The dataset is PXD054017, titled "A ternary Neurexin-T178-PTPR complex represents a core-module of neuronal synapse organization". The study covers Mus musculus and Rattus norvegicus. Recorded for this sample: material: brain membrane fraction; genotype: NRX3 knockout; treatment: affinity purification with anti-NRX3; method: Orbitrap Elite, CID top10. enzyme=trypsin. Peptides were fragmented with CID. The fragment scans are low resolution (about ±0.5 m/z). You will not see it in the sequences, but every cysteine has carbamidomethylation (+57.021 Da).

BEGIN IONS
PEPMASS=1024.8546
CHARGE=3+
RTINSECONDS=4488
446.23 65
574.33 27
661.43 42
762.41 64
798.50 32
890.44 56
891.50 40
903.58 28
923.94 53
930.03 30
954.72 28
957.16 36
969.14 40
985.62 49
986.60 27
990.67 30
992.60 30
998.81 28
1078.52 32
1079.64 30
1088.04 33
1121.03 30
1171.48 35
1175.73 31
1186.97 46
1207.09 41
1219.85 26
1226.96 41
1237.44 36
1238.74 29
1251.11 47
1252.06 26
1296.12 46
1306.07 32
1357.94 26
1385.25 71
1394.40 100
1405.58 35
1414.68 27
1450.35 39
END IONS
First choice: [Formyl]-ASQPVAESTPAGLGAAVYEEILQTSQSIAR
Match probability: 0.35
Lower-ranked matches: none close
Observed mass: 3071.542 Da
Identified fragments:
446.23: y4
574.33: y5 +Q
661.43: y6 +S
762.41: y7 +T
890.44: y8 +Q
1088.04: y21^2
798.50: b8
1207.09: b24^2
1357.94: b27^2 +SQS
1414.68: b28^2 +I
891.50: y8 isotope